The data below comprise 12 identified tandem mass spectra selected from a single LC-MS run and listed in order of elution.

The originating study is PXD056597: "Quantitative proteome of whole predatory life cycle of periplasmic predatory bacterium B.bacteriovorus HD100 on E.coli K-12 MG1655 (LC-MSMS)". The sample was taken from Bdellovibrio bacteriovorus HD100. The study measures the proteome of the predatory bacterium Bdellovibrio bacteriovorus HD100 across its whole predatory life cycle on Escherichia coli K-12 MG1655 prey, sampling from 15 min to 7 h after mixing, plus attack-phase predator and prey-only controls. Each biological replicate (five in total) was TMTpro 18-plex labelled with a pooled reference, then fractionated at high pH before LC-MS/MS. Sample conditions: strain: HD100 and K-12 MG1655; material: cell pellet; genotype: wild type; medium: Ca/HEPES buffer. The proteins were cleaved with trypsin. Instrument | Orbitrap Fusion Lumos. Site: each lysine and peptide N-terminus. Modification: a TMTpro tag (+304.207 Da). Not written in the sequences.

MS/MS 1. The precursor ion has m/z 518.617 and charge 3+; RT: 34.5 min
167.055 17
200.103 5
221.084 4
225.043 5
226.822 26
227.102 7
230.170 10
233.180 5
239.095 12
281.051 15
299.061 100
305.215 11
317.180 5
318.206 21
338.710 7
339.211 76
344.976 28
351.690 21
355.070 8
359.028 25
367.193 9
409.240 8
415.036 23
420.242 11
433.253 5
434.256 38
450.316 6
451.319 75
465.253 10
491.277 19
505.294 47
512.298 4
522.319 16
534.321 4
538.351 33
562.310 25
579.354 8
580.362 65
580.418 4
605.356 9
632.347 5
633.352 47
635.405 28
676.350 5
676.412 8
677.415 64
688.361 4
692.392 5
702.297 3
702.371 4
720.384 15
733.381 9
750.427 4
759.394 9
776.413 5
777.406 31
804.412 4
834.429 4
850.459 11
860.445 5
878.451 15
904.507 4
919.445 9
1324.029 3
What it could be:
#1 DAANGADPSK - near certain
Elemental formula: C53[13C]14H110N14[15N]4O23
Intensity explained: 23%
Protein match: Uncharacterized protein (Bd2109, Q6MLA6)
Organism: Bdellovibrio bacteriovorus
Measured neutral mass: 1552.829 Da
Residues whose order the peaks leave open: none
Annotated peaks: 451.319: y1, 538.351: y2, 635.405: y3, 562.310: b3, 318.206: y3^2+, 491.277: b2, 420.242: b1, 305.215: intact tag, 733.381: b5, 919.445: b7, 676.350: b4, 534.321: a3, 750.427: y4, 804.412: b6
Further peaks fit a co-eluting peptide: EAQSGTPEK (3+, m/z 518.96): 505.294: b2, 580.362: y2, 633.352: b3, 677.415: y3, 720.384: b4, 777.406: b5, 878.451: b6

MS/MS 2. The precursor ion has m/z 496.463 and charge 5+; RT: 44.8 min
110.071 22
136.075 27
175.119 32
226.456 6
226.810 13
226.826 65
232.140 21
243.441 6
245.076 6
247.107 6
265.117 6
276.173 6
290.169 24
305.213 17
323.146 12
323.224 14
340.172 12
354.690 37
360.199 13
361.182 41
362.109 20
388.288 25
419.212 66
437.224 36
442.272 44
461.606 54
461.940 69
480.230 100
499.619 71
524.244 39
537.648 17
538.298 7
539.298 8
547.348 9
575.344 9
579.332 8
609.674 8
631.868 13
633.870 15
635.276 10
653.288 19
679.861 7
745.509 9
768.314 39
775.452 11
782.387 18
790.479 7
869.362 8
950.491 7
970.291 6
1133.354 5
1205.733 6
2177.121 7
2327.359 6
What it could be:
#1 HHEEIKNITDEYEGR - near certain
Elemental formula: C95[13C]14H170N26[15N]4O35
Intensity explained: 57%
Protein match: Hypthetical protein (Bd2100, Q6MLB4)
Organism: Bdellovibrio bacteriovorus
Measured neutral mass: 2477.279 Da
Residues whose order the peaks leave open: none
Annotated peaks: 499.619: b7^3+, 461.940: b6^3+ isotope, 419.212: b4^2+, 461.606: b6^3+, 442.272: b1, 361.182: y3, 768.314: y6, 524.244: y4, 354.690: b3^2+, 175.119: y1, 136.075: immonium Y, 290.169: b2^2+, 110.071: immonium H, 232.140: y2, 653.288: y5, 305.213: intact tag, 635.276: y5-H2O, 547.348: internal KN, 579.332: b2, 869.362: y7, 950.491: b5, 245.076: internal DE

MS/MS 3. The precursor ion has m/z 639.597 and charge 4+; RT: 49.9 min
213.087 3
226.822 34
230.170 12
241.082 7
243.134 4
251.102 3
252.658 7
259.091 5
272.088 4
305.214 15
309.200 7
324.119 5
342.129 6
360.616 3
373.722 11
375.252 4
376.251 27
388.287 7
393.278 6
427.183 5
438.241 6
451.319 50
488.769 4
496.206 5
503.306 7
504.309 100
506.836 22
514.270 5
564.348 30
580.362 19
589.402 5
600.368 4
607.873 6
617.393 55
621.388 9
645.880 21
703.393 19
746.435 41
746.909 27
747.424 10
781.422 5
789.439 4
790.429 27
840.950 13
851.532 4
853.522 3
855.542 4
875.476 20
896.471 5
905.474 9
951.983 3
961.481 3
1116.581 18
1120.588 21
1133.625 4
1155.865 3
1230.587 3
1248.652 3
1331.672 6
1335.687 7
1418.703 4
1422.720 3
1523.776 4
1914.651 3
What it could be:
#1 AQIEETSSDYDKEK - near certain
Elemental formula: C92[13C]21H182N20[15N]6O39
Intensity explained: 67%
Protein match: Chaperonin GroEL (groEL, Q6MRI1)
Organism: Bdellovibrio bacteriovorus
Measured neutral mass: 2554.359 Da
Residues whose order the peaks leave open: none
Annotated peaks: 504.309: b2, 617.393: b3, 451.319: y1, 746.435: b4, 564.348: y4^2+, 790.429: y8^2+, 376.251: b1, 746.909: y7^2+, 506.836: y3^2+, 645.880: y5^2+, 875.476: b5, 703.393: y6^2+, 580.362: y2, 305.214: intact tag, 840.950: y9^2+, 905.474: y10^2+, 241.082: internal EE-H2O, 589.402: a3, 259.091: internal EE, 781.422: y8-H2O^2+, 896.471: y10-H2O^2+, 600.368: b3-NH3, 243.134: internal IE, 961.481: y11-NH3^2+

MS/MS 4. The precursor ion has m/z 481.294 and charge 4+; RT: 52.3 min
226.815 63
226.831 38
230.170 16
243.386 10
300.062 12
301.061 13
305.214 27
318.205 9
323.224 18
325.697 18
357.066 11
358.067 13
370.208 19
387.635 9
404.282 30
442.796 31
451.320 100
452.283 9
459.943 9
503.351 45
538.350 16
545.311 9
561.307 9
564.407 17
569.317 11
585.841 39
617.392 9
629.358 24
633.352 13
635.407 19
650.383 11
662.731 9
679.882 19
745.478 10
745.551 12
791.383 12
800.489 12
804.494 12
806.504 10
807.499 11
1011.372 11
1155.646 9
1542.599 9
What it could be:
#1 FKNDGSTIK - near certain
Elemental formula: C68[13C]21H147N15[15N]6O24
Intensity explained: 33%
Protein match: S1/P1 Nuclease (Bd0441, Q6MQM4)
Organism: Bdellovibrio bacteriovorus
Measured neutral mass: 1921.147 Da
Residues whose order the peaks leave open: N3-G5
Annotated peaks: 451.320: y1, 585.841: b5^2+, 442.796: b2^2+, 305.214: intact tag, 629.358: b6^2+, 679.882: b7^2+, 564.407: y2, 452.283: b1

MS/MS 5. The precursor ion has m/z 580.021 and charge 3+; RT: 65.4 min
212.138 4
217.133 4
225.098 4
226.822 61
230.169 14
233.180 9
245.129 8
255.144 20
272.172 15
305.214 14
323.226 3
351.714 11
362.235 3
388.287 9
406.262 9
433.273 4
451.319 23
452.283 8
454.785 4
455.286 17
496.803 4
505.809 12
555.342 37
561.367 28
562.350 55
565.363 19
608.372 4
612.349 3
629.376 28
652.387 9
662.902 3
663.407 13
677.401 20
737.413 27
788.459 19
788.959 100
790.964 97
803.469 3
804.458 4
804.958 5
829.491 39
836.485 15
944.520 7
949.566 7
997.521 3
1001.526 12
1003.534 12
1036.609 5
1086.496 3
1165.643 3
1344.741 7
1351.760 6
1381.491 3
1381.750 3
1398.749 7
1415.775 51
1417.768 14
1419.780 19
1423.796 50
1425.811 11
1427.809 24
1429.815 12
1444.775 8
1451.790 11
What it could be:
#1 GKDTVPFLPR - near certain
Elemental formula: C68[13C]14H134N16[15N]4O20
Intensity explained: 21%
Protein match: Ferric uptake regulation protein (fur, Q6MKF0)
Organism: Bdellovibrio bacteriovorus
Measured neutral mass: 1737.041 Da
Residues whose order the peaks leave open: P6-F7, P9-R10
Annotated peaks: 829.491: y7, 555.342: b5^2+, 629.376: y5, 255.144: y2-NH3, 677.401: b7^2+, 455.286: b3^2+, 272.172: y2, 305.214: intact tag, 505.809: b4^2+, 944.520: y8, 496.803: b4-H2O^2+, 612.349: y5-NH3, 362.235: b1
Further peaks fit a co-eluting peptide: FVGEVLSHNK (3+, m/z 580.01): 451.319: y1, 565.363: y2, 608.372: b3, 737.413: b4, 836.485: b5, 949.566: b6

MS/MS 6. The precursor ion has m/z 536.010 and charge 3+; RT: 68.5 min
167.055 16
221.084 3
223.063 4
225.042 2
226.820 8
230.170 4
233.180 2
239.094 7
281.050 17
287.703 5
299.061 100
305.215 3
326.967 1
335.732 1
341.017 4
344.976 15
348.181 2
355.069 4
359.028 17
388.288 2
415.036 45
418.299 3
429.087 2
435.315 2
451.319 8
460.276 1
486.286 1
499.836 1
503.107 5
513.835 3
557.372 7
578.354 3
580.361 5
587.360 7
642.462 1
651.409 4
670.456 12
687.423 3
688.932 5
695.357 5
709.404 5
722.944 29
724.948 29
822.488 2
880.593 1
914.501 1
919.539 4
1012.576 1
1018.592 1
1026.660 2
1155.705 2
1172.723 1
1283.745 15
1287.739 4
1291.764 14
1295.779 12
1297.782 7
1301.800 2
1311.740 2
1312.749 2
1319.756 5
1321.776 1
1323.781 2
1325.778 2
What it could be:
#1 IRLPLEEK - very likely
Elemental formula: C61[13C]14H130N14[15N]4O19
Intensity explained: 14%
Protein match: histidine kinase (Bd3367, Q6MI13)
Organism: Bdellovibrio bacteriovorus
Measured neutral mass: 1605.008 Da
Residues whose order the peaks leave open: none
Annotated peaks: 670.456: b3-NH3, 451.319: y1, 557.372: b2-NH3, 709.404: y3, 580.361: y2, 287.703: b2^2+, 919.539: y5, 578.354: b7^2+, 513.835: b6^2+, 305.215: intact tag, 418.299: b1, 822.488: y4, 1155.705: b7, 1026.660: b6, 880.593: b5-NH3, 335.732: b3-NH3^2+, 460.276: y5^2+

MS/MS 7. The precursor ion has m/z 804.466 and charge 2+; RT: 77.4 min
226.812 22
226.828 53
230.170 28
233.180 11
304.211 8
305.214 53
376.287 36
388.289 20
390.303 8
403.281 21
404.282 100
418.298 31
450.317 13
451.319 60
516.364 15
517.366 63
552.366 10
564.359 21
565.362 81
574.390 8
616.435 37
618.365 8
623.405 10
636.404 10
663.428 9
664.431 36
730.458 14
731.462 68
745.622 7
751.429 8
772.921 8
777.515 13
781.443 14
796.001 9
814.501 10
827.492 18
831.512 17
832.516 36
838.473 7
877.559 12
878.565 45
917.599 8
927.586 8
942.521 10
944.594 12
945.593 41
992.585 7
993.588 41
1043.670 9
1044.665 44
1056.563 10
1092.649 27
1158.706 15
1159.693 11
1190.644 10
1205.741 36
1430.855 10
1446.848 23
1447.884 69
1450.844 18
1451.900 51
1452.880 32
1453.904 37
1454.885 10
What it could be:
#1 IFTDGFATK - near certain
Elemental formula: C63[13C]14H120N12[15N]4O20
Intensity explained: 20%
Protein match: PA14 domain-containing protein (Bd3184, Q6MIH4)
Organism: Bdellovibrio bacteriovorus
Measured neutral mass: 1606.917 Da
Residues whose order the peaks leave open: none
Annotated peaks: 565.362: b2, 451.319: y1, 305.214: intact tag, 418.298: b1, 827.492: y5, 781.443: b4, 552.366: y2, 1056.563: b7, 1190.644: y8, 942.521: y6, 623.405: y3, 390.303: a1, 838.473: b5
Further peaks fit a co-eluting peptide: VIVDTLVNK (2+, m/z 805.01): 517.366: b2, 616.435: b3, 664.431: y3, 731.462: b4, 777.515: y4, 878.565: y5, 945.593: b6, 993.588: y6, 1044.665: b7, 1158.706: b8, 1205.741: y8

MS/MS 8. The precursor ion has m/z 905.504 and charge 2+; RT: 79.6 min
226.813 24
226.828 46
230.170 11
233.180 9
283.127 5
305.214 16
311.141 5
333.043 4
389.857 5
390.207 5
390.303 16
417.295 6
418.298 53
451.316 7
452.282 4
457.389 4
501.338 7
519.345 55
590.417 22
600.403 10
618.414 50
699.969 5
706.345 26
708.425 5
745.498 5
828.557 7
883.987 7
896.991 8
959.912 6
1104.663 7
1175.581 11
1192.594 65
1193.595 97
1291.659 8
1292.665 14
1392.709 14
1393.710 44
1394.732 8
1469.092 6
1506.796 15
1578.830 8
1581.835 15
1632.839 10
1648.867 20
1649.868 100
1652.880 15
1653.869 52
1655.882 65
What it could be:
#1 LTVPLFEGGTTQSR - very likely
Elemental formula: C74[13C]7H133N19[15N]2O25
Intensity explained: 37%
Protein match: Transporter (B9G79_14060, A0A1Z3NAW0)
Organism: Bdellovibrio bacteriovorus
Measured neutral mass: 1808.993 Da
Residues whose order the peaks leave open: P4-L5, F6-E7, G8-T11, Q12-R14
Annotated peaks: 1192.594: y11, 519.345: b2, 418.298: b1, 618.414: b3, 706.345: y7, 590.417: a3, 390.303: a1, 305.214: intact tag, 1392.709: y13, 600.403: b3-H2O, 1291.659: y12, 896.991: parent-NH3^2+, 1104.663: b7, 828.557: b5, 501.338: b2-H2O, 390.207: y3

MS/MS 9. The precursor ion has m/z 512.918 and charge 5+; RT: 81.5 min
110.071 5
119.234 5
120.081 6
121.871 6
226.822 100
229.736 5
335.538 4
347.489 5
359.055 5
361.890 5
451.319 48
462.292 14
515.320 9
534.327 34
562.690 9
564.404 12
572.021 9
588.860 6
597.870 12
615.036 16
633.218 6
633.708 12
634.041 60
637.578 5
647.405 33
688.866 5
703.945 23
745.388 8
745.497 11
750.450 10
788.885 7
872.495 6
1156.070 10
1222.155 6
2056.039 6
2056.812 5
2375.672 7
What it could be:
#1 DKAISAVIHGLEGPIK - near certain
Elemental formula: C98[13C]21H201N23[15N]6O31
Intensity explained: 52%
Protein match: Copper-containing nitrite reductase (Bd2608, Q6MK08)
Organism: Bdellovibrio bacteriovorus
Measured neutral mass: 2559.554 Da
Residues whose order the peaks leave open: D1-A3, I4-A6
Annotated peaks: 634.041: b13^3+, 451.319: y1, 534.327: b10^3+, 647.405: b7^2+, 703.945: b8^2+, 615.036: b12^3+, 462.292: b3^2+, 564.404: y2, 597.870: b6^2+, 515.320: b9^3+, 572.021: b11^3+, 588.860: b6-H2O^2+, 110.071: immonium H

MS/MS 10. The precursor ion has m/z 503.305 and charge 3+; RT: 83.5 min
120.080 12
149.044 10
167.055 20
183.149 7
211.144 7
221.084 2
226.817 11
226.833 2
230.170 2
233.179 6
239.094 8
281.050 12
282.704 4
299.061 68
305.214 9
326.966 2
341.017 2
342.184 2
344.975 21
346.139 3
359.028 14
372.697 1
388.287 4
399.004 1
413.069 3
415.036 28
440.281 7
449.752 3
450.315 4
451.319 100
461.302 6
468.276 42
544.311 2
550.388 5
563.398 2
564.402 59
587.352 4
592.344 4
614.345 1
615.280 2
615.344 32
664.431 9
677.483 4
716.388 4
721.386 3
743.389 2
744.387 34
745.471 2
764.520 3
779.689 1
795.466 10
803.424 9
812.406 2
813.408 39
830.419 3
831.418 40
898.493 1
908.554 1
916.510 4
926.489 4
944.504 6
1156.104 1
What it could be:
#1 YFESLLK - near certain
Elemental formula: C60[13C]14H116N10[15N]4O18
Intensity explained: 58%
Protein match: Uncharacterized protein (Bd0225, Q6MR73)
Organism: Bdellovibrio bacteriovorus
Measured neutral mass: 1506.893 Da
Residues whose order the peaks leave open: none
Annotated peaks: 451.319: y1, 564.402: y2, 468.276: b1, 831.418: b4, 813.408: b4-H2O, 744.387: b3, 615.344: b2, 120.080: immonium F, 305.214: intact tag, 803.424: a4, 440.281: a1, 944.504: b5, 926.489: b5-H2O, 587.352: a2, 677.483: y3, 716.388: a3, 282.704: y2^2+, 916.510: a5, 764.520: y4

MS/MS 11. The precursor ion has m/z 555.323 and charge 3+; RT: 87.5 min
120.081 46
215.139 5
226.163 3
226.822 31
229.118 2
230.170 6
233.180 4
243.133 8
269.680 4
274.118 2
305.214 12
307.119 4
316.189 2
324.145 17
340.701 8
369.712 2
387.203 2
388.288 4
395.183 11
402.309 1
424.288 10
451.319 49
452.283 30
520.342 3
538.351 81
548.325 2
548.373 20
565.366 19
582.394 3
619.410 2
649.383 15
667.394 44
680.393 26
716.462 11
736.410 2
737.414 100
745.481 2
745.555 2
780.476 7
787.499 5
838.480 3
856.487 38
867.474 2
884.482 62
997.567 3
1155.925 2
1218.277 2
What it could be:
#1 FLDGFLESK - near certain
Elemental formula: C66[13C]14H124N12[15N]4O21
Intensity explained: 79%
Protein match: Serine aminopeptidase S33 domain-containing protein (Bd3128, Q6MIM6)
Organism: Bdellovibrio bacteriovorus
Measured neutral mass: 1662.947 Da
Residues whose order the peaks leave open: none
Annotated peaks: 737.414: b4, 538.351: y2, 884.482: b5, 451.319: y1, 120.081: immonium F, 667.394: y3, 856.487: a5, 452.283: b1, 680.393: b3, 565.366: b2, 649.383: y3-H2O, 305.214: intact tag, 424.288: a1, 243.133: internal LE, 780.476: y4, 215.139: internal LE-CO, 269.680: y2^2+, 997.567: b6, 520.342: y2-H2O, 226.163: y1^2+, 229.118: internal LD

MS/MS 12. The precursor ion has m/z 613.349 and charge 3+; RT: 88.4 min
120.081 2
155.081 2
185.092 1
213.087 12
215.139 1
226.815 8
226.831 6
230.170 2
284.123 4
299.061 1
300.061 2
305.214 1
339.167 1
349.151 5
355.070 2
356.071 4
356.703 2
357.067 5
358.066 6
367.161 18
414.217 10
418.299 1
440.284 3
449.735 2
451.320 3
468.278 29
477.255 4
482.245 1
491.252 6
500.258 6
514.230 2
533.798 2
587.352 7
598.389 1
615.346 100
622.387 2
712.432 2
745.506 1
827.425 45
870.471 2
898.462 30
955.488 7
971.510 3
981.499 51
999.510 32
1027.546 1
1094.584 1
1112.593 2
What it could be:
#1 LGFFEEVNFK - very likely
Elemental formula: C76[13C]14H134N14[15N]4O22
Intensity explained: 3%
Protein match: Outer membrane protein assembly factor BamA (Bd1493, Q6MMX9)
Organism: Bdellovibrio bacteriovorus
Measured neutral mass: 1837.025 Da
Residues whose order the peaks leave open: G2-F3, F4-E6
Annotated peaks: 451.320: y1, 622.387: b3, 712.432: y3, 120.081: immonium F, 598.389: y2, 1027.546: b6, 305.214: intact tag, 418.299: b1